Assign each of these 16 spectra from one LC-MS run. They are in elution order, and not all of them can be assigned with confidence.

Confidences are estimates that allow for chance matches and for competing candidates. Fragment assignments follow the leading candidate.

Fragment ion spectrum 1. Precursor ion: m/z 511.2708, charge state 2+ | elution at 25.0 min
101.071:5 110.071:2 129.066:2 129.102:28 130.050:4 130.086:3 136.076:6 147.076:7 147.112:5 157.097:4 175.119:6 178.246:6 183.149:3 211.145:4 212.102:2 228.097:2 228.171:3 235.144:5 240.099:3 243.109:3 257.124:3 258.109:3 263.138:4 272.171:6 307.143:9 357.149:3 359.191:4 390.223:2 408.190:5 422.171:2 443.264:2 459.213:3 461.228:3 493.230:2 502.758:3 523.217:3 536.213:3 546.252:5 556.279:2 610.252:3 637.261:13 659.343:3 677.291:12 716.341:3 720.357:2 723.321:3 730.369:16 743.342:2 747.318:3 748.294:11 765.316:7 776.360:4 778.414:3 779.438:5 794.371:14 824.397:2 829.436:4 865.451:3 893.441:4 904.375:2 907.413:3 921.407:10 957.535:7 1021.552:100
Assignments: y(1)-H2O+ (129.10), y(8)-CH4SO+ (730.37), y(8)+ (794.37), y(1)+ (147.11), y(4)+ (408.19), y(6)-CH4SO+ (546.25), y(8)-H2O+ (776.36), y(9)-CH4SO+ (829.44), y(9)+ (893.44), b(2)-NH3+ (211.15), precursor-NH3++ (502.76), b(2)+ (228.17), y(5)+ (523.22), y(1)-NH3+ (130.09), y(6)+ (610.25)
Leading candidate: KVALSN[Deamidated]GGM[Oxidation]K, 0.90
Monoisotopic mass: 1020.5274 Da | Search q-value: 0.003 | Measured neutral mass: 1020.527 Da

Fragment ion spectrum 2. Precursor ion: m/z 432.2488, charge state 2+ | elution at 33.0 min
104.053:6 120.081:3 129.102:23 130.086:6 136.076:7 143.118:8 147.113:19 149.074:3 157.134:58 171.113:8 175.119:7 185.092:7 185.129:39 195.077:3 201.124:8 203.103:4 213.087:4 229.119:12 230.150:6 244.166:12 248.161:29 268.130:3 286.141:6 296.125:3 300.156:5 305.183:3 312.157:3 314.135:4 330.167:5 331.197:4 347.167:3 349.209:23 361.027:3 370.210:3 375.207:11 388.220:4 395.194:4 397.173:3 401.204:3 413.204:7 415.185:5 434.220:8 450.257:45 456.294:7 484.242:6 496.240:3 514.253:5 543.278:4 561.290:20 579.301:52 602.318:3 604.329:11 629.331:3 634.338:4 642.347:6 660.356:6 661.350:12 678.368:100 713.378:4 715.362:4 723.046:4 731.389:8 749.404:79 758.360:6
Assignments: y(6)+ (678.37), y(7)+ (749.40), a(2)+ (157.13), y(5)+ (579.30), y(4)+ (450.26), b(2)+ (185.13), y(2)+ (248.16), y(3)+ (349.21), y(1)-H2O+ (129.10), y(5)-H2O+ (561.29), y(1)+ (147.11), VE internal (229.12), y(7)++ (375.21), VE-CO internal (201.12), AV internal (171.11), AV-CO internal (143.12), y(7)-H2O+ (731.39), TT-H2O internal (185.09), y(6)-H2O+ (660.36), y(1)-NH3+ (130.09), y(2)-H2O+ (230.15), AVE internal (300.16), VET internal (330.17), y(3)-H2O+ (331.20), TT internal (203.10), VET-H2O internal (312.16), AVET internal (401.20)
Leading candidate: LAVETTTK selected as M+1, 0.99
Monoisotopic mass: 861.4807 Da | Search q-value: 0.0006 | Measured neutral mass: 862.483 Da (M+1 peak)

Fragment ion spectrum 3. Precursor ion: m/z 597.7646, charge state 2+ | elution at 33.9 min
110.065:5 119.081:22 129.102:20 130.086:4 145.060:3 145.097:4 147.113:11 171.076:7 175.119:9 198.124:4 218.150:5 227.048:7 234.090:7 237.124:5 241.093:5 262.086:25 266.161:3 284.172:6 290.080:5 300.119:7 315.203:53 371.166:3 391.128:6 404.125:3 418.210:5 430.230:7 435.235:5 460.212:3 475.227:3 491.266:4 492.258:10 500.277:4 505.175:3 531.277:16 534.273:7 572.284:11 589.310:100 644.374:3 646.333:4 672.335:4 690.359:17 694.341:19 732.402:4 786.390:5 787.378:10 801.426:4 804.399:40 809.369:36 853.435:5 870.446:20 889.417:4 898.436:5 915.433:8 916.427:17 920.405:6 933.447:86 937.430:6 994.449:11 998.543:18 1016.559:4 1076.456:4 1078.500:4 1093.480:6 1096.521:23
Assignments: y(5)+ (589.31), y(8)+ (933.45), y(7)+ (804.40), b(2)+ (262.09), y(8)-NH3+ (916.43), y(6)+ (690.36), y(5)-NH3+ (572.28), y(7)-NH3+ (787.38), y(4)+ (492.26), y(1)+ (175.12), y(8)-H2O+ (915.43), a(2)+ (234.09), b(3)+ (391.13), y(9)+ (1093.48), y(3)-NH3+ (418.21), C[Carbamidomethyl]E internal (290.08), y(7)-H2O+ (786.39), y(3)+ (435.24), y(9)-NH3+ (1076.46), C[Carbamidomethyl]EN internal (404.13), b(4)+ (505.18), y(4)-NH3+ (475.23)
Leading candidate: TC[Carbamidomethyl]ENTPGPYR, 0.99
Monoisotopic mass: 1193.5135 Da | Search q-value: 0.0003 | Measured neutral mass: 1193.515 Da | Specificity: one end was not made by the enzyme

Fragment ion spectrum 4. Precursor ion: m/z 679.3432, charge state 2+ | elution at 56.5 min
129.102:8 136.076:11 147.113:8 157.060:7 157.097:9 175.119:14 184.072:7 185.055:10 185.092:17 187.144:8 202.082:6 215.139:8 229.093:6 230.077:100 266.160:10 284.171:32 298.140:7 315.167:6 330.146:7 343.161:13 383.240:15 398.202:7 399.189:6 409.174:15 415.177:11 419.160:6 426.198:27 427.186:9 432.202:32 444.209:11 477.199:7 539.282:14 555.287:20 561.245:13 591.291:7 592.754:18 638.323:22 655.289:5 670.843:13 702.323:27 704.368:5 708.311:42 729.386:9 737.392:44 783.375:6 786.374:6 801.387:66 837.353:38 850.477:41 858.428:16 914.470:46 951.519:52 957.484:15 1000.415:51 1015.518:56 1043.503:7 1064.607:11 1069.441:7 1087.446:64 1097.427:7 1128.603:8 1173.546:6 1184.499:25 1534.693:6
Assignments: b(2)+ (230.08), y(7)+ (801.39), y(9)+ (1015.52), y(9)-CH4SO+ (951.52), y(8)+ (914.47), y(7)-CH4SO+ (737.39), y(8)-CH4SO+ (850.48), y(2)+ (284.17), y(6)+ (702.32), b(4)-H2O+ (426.20), y(6)-CH4SO+ (638.32), y(5)+ (555.29), y(3)+ (383.24), b(5)-H2O+ (539.28), b(3)+ (343.16), y(10)-CH4SO+ (1064.61), b(4)+ (444.21), y(2)-H2O+ (266.16), b(4)-NH3+ (427.19), y(1)-H2O+ (129.10), y(1)+ (147.11), y(10)+ (1128.60), a(3)+ (315.17), a(2)+ (202.08), VM[Oxidation]GD internal (419.16), y(7)-H2O+ (783.38), b(7)-NH3+ (786.37)
Leading candidate: NN[Deamidated]LTIVM[Oxidation]GDVHK, 0.70 / N[Deamidated]NLTIVM[Oxidation]GDVHK, 0.30
Measured neutral mass: 1356.672 Da

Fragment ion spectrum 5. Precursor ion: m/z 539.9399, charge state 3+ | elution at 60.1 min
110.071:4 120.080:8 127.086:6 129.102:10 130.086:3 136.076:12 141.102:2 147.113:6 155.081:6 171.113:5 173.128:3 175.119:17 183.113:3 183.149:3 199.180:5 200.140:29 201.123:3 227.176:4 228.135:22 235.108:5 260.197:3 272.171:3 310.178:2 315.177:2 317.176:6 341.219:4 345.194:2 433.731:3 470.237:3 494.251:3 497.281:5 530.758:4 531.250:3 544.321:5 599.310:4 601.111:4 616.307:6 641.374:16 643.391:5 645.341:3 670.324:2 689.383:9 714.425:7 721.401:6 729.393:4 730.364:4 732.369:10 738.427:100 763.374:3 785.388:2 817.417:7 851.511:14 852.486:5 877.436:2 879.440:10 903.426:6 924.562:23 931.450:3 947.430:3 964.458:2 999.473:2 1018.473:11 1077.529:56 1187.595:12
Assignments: none made
Leading candidate: unidentified
Measured neutral mass: 1616.798 Da

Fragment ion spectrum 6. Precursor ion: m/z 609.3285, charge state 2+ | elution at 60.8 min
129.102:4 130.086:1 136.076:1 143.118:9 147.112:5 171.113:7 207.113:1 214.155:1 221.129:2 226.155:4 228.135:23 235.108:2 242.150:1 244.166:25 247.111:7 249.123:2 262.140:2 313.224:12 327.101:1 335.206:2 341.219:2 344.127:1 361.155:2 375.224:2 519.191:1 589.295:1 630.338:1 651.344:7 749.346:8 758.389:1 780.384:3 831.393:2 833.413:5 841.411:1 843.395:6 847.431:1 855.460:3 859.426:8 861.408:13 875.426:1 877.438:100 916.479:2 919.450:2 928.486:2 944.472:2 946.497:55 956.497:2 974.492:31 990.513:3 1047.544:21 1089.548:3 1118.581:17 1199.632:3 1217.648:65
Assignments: y(9)+ (877.44), precursor+ (1217.65), a(11)+ (946.50), b(11)+ (974.49), y(2)+ (244.17), b(3)+ (228.14), y(11)+ (1047.54), y(12)+ (1118.58), b(10)+ (861.41), a(4)+ (313.22), a(2)+ (143.12), y(9)-H2O+ (859.43), b(2)+ (171.11), b(10)-H2O+ (843.40), a(10)+ (833.41), y(1)+ (147.11), y(1)-H2O+ (129.10), y(2)-H2O+ (226.16), y(8)+ (780.38), b(4)+ (341.22), AGI internal (242.15), y(1)-NH3+ (130.09), b(6)+ (589.30)
Leading candidate: VAGIPEGGASLPK with a sodium ion in place of a proton (+21.982 Da); the site is not settled, 0.90
Measured neutral mass: 1216.642 Da

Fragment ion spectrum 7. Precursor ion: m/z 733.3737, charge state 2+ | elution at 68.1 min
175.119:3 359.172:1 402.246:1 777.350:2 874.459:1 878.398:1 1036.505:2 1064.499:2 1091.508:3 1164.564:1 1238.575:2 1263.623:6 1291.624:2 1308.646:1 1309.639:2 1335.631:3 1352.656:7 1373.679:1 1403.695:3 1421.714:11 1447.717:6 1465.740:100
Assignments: precursor+ (1465.74), y(12)+ (1352.66), y(1)+ (175.12), y(12)-NH3+ (1335.63), y(10)-NH3+ (1091.51), b(12)+ (1291.62), y(11)-NH3+ (1238.58), b(10)+ (1064.50), a(10)+ (1036.51), y(7)-NH3+ (777.35), y(8)-NH3+ (878.40), y(3)+ (402.25)
Leading candidate: IPFNVTPGSEQVR with a sodium ion in place of a proton (+21.982 Da); the site is not settled, 0.40
Measured neutral mass: 1464.733 Da

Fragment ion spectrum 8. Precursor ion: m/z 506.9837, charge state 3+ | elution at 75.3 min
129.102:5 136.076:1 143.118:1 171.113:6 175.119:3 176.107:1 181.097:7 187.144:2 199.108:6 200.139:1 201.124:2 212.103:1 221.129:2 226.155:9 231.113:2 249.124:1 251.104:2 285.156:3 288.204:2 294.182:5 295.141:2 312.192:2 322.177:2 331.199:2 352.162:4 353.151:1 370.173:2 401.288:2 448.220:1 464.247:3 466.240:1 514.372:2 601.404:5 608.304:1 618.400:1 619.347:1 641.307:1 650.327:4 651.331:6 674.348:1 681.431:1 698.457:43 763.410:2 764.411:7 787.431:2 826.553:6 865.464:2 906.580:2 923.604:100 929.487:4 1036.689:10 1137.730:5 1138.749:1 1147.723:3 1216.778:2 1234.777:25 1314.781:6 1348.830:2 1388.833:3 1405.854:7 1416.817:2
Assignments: y(8)+ (923.60), y(6)+ (698.46), y(9)+ (1036.69), PK internal (226.16), y(13)+ (1405.85), PT-H2O internal (181.10), y(7)+ (826.55), b(2)+ (171.11), PT internal (199.11), y(5)+ (601.40), y(10)+ (1137.73), PTI-H2O internal (294.18), b(3)+ (285.16), y(1)+ (175.12), y(13)-NH3+ (1388.83), y(3)+ (401.29), y(8)-NH3+ (906.58), y(4)+ (514.37), y(11)-H2O+ (1216.78), y(2)+ (288.20), SI internal (201.12), y(12)+ (1348.83), PTI internal (312.19), GNPT internal (370.17), NP internal (212.10), a(2)+ (143.12), y(6)-NH3+ (681.43)
Leading candidate: LGNPTIPKPSIILR, 0.99
Monoisotopic mass: 1517.9293 Da | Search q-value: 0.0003 | Measured neutral mass: 1517.929 Da | Specificity: one end was not made by the enzyme

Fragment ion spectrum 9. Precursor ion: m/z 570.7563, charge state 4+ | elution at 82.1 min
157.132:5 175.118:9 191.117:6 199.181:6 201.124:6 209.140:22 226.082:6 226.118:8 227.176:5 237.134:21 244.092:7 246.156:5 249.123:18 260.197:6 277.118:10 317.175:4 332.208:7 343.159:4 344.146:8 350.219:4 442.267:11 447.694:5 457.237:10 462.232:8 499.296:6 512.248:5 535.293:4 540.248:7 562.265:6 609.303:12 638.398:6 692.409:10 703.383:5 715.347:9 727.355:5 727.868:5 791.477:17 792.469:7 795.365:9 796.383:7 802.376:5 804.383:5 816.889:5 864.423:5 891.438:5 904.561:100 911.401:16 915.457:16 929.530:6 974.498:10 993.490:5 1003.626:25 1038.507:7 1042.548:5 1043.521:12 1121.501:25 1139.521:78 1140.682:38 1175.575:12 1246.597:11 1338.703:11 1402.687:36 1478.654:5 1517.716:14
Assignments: y(12)+ (1402.69), a(2)+ (249.12), y(13)+ (1517.72), y(9)+ (1175.58), y(10)+ (1246.60), b(2)+ (277.12), y(8)+ (1038.51), y(7)+ (891.44), y(4)+ (512.25)
Leading candidate: FENEENN[Deamidated]GVAHFLEHM[Oxidation]AFK, 0.50 / FENEEN[Deamidated]NGVAHFLEHM[Oxidation]AFK, 0.05
Measured neutral mass: 2278.996 Da

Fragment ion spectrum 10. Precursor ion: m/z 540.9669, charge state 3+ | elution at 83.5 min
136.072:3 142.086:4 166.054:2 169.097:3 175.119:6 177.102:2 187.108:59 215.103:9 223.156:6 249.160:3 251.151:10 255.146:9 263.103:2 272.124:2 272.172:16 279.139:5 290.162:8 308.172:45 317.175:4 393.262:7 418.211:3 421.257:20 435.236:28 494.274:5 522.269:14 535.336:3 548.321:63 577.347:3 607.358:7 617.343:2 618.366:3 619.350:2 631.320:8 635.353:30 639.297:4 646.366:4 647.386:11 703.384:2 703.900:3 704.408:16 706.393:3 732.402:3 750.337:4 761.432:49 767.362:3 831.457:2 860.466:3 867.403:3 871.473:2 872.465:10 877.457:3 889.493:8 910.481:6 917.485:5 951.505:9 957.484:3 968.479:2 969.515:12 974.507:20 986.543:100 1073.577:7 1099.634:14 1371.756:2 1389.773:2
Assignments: y(9)+ (986.54), y(4)+ (548.32), a(2)+ (187.11), y(7)+ (761.43), GLH internal (308.17), b(6)+ (635.35), y(3)+ (435.24), b(10)+ (974.51), GLHL internal (421.26), y(2)+ (272.17), y(6)+ (704.41), y(10)+ (1099.63), b(5)+ (522.27), y(9)-NH3+ (969.52), y(5)+ (647.39), LH internal (251.15), y(8)-NH3+ (872.47), y(2)-NH3+ (255.15), b(2)+ (215.10), y(8)+ (889.49), a(6)+ (607.36), b(11)+ (1073.58), LH-CO internal (223.16), y(1)+ (175.12), a(5)+ (494.27), b(9)+ (917.49), y(3)-NH3+ (418.21), b(7)+ (732.40), b(10)-NH3+ (957.48), b(8)+ (860.47), y(13)++ (703.90), y(13)-NH3+ (1389.77), b(3)+ (272.12), b(6)-H2O+ (617.34)
Leading candidate: DVGLHLPQGGVLYPR, 0.99
Monoisotopic mass: 1619.8784 Da | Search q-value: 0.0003 | Measured neutral mass: 1619.879 Da | Specificity: one end was not made by the enzyme

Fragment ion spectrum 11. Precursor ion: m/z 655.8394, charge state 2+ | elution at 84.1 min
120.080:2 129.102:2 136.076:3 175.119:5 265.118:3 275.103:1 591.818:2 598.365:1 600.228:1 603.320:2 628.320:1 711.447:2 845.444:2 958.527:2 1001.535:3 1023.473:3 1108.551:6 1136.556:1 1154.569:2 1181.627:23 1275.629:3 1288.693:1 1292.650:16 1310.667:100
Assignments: precursor+ (1310.67), y(10)+ (1181.63), y(1)+ (175.12), y(9)-NH3+ (1001.54), imm Y (136.08), b(9)+ (1023.47), a(2)+ (265.12), y(6)+ (711.45), y(7)-NH3+ (845.44), b(5)+ (600.23), y(5)+ (598.37), b(10)+ (1136.56), b(2)-H2O+ (275.10)
Leading candidate: EYGVELPVNLR with a sodium ion in place of a proton (+21.982 Da) (unlocalised), 0.90
Measured neutral mass: 1309.664 Da

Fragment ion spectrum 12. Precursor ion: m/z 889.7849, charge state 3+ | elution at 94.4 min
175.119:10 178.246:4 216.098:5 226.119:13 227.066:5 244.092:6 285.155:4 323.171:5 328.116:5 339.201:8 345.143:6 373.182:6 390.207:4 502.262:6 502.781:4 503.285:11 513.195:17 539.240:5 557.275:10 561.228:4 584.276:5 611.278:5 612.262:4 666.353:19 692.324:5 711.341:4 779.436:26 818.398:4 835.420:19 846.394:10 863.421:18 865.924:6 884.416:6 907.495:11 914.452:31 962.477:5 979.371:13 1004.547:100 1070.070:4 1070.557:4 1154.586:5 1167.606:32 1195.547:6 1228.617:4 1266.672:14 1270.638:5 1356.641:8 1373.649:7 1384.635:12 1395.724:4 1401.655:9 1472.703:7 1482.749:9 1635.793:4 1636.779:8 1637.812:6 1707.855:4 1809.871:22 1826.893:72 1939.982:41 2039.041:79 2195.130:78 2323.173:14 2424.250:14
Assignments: none made
Leading candidate: unknown
Measured neutral mass: 2666.333 Da

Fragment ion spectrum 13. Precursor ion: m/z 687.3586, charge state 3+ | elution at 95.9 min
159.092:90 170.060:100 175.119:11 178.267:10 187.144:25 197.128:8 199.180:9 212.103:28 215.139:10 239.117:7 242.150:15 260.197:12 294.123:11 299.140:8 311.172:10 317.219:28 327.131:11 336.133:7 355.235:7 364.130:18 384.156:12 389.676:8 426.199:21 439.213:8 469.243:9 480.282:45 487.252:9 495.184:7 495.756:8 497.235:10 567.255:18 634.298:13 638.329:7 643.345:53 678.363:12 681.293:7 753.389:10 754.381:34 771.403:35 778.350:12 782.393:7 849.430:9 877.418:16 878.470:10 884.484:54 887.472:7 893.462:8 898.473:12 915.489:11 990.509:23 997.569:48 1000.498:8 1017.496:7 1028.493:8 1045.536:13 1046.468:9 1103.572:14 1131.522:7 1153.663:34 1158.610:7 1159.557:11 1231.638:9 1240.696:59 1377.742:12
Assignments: imm W (159.09), y(11)+ (1240.70), y(7)+ (884.48), y(5)+ (643.35), y(8)+ (997.57), y(4)+ (480.28), y(6)+ (771.40), y(10)+ (1153.66), y(6)-NH3+ (754.38), PN internal (212.10), y(3)+ (317.22), PNVD internal (426.20), LQ internal (242.15), PNVDAH internal (634.30), YYG internal (384.16), y(12)+ (1377.74), y(2)+ (260.20), b(11)-NH3+ (1159.56), PNVDA internal (497.24), PNV internal (311.17), b(10)-NH3+ (1046.47), LLQ internal (355.24)
Leading candidate: WPNVDAHSGVLLQYYGLK, 0.99
Monoisotopic mass: 2059.0527 Da | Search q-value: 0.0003 | Measured neutral mass: 2059.054 Da | Specificity: one end was not made by the enzyme

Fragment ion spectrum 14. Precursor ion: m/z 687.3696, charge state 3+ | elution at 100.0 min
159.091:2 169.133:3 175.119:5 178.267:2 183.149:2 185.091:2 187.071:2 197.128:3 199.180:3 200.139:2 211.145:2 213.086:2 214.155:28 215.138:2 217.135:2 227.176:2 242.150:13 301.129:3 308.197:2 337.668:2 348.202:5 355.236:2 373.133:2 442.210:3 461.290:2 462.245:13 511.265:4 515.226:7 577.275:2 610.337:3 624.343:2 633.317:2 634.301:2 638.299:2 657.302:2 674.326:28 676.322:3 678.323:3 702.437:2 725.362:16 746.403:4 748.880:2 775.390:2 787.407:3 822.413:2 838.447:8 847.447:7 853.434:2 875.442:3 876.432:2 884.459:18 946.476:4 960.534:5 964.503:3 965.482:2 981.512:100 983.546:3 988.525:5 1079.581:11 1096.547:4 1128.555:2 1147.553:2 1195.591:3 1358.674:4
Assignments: y(8)+ (981.51), a(2)+ (214.16), y(5)+ (674.33), y(7)+ (884.46), PLHYVD internal (725.36), b(2)+ (242.15), y(3)+ (462.25), b(9)+ (1079.58), HYVD internal (515.23), y(1)+ (175.12), PLH internal (348.20), PLHY internal (511.27), y(11)+ (1358.67), y(9)+ (1096.55), PLHYV internal (610.34), II-CO internal (199.18), y(8)-NH3+ (964.50), y(10)+ (1195.59), HY internal (301.13), y(6)+ (787.41), y(5)++ (337.67), IP internal (211.15), IPLH internal (461.29), IP-CO internal (183.15), y(14)++ (853.43), imm W (159.09), DP-CO internal (185.09), DP internal (213.09), II internal (227.18), b(3)+ (355.24), b(6)+ (702.44), y(5)-NH3+ (657.30), PPL internal (308.20), y(4)+ (577.28)
Leading candidate: [Carbamidomethyl]-AIIPLHYVDPPLPDWTR, 0.75
Measured neutral mass: 2059.087 Da

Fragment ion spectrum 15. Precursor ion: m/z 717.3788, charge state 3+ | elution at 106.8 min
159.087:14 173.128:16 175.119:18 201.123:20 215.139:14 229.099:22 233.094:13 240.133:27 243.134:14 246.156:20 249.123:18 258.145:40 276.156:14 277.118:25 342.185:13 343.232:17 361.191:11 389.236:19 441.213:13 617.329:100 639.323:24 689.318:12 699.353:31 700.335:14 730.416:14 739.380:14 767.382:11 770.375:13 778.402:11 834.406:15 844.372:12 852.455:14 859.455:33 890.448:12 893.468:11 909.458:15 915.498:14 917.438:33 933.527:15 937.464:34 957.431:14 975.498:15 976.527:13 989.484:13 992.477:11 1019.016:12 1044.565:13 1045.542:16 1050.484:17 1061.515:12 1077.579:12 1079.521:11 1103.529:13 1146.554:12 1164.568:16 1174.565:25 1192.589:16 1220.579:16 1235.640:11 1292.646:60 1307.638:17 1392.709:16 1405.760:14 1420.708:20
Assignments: none made
Leading candidate: no peptide assigned
Measured neutral mass: 2149.115 Da

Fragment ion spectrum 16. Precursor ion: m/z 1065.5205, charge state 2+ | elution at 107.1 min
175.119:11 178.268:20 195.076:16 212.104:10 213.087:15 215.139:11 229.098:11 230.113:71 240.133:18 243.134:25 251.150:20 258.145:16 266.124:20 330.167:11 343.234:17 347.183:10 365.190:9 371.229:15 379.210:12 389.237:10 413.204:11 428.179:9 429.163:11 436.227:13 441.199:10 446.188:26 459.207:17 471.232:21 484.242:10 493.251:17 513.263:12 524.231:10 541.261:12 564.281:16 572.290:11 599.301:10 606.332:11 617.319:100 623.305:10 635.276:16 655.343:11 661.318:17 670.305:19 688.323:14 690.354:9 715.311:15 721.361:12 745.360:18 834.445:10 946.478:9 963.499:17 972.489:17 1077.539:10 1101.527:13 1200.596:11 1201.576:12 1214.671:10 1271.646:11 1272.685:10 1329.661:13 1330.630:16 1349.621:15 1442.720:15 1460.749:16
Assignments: b(2)+ (230.11), b(4)+ (446.19), GAH internal (266.12), b(6)-H2O+ (670.31), y(7)+ (745.36), TDLE internal (459.21), y(9)+ (972.49), b(13)+ (1442.72), b(2)-NH3+ (213.09), b(6)+ (688.32), y(12)+ (1329.66), AHLN internal (436.23), y(10)+ (1101.53), b(5)-H2O+ (541.26), LGAH internal (379.21), b(4)-NH3+ (429.16), y(11)+ (1200.60), TDL internal (330.17), b(2)-H2O+ (212.10), b(4)-H2O+ (428.18), HLN internal (365.19)
Leading candidate: TQTDLELEVENLGAHLNAY, 0.99
Monoisotopic mass: 2129.0277 Da | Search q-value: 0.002 | Measured neutral mass: 2129.026 Da | Specificity: one end was not made by the enzyme

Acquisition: Digested with trypsin. Which instrument? Orbitrap Fusion Lumos.